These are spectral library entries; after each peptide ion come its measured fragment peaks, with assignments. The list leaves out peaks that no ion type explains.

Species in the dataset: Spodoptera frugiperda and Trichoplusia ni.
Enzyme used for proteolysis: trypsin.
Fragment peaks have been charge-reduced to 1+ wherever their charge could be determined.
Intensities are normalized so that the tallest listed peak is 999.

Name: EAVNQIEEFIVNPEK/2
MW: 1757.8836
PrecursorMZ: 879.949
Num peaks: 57
120.08 99 imm F
129.10 82 y1-H2O
130.09 59 y1-NH3
143.12 31 int. AV-CO
147.11 165 y1
171.11 43 int. AV
173.09 246 a2
183.08 186 b2-H2O
199.11 85 int. PE-CO
201.09 628 b2
212.10 73 int. NP
214.12 233 int. VN
227.10 183 int. PE
241.08 29 int. EE-H2O
242.15 36 int. QI
243.11 388 int. NQ
243.13 45 int. IE
258.14 84 y2-H2O
259.09 105 int. EE
276.16 92 y2
282.15 159 b3-H2O
300.16 131 b3
311.17 48 int. VNP
341.14 65 int. NPE
342.18 117 int. VNQ
355.20 55 y3-H2O
356.19 112 int. NQI
373.21 999 y3
388.15 56 int. EEF-H2O
396.19 80 b4-H2O
397.17 62 b4-NH3
406.16 150 int. EEF
413.21 53 int. AVNQ
414.20 94 b4
469.24 65 y4-H2O
470.22 212 y4-NH3
485.23 45 int. NQIE
487.25 625 y4
519.25 135 int. IEEF
524.25 166 b5-H2O
525.23 127 b5-NH3
542.25 109 b5
569.30 33 y5-NH3
586.32 328 y5
637.33 53 b6-H2O
655.34 28 b6
699.40 184 y6
846.47 202 y7
957.51 40 y8-H2O
975.51 177 y8
1086.55 81 y9-H2O
1104.56 459 y9
1217.64 268 y10
1327.69 44 y11-H2O
1328.68 54 y11-NH3
1345.69 49 y11
1459.75 80 y12
ID confidence: high

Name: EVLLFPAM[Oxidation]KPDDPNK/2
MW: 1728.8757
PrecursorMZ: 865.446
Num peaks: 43
120.08 279 imm F
129.10 198 y1-H2O
130.09 76 y1-NH3
141.10 43 int. PA-CO
147.11 157 y1
169.10 65 int. PA
199.18 97 int. LL-CO
201.12 413 a2
211.11 118 b2-H2O
212.10 139 int. PN
213.09 35 int. PD
213.16 64 int. VL
227.18 162 int. LL
229.12 889 b2
245.13 32 int. FP
261.16 141 y2
276.14 67 int. M[Oxidation]K
316.13 90 int. PAM[Oxidation]
324.19 323 b3-H2O
340.20 44 y3-H2O
341.18 56 y3-NH3
342.20 999 b3
358.21 567 y3
427.29 87 a4
437.27 45 b4-H2O
444.23 111 int. PAM[Oxidation]K
455.29 168 b4
456.21 83 y4-NH3
473.24 112 y4
656.31 69 int. PAM[Oxidation]KPD
667.30 37 y6-H2O
668.29 44 y6-NH3
685.31 464 y6
813.41 71 y7
896.44 59 y8-CH4SO
967.48 77 y9-CH4SO
1031.49 66 y9
1064.54 708 y10-CH4SO
1110.52 58 y10-H2O
1128.53 644 y10
1211.61 246 y11-CH4SO
1275.60 215 y11
1324.69 56 y12-CH4SO
ID confidence: high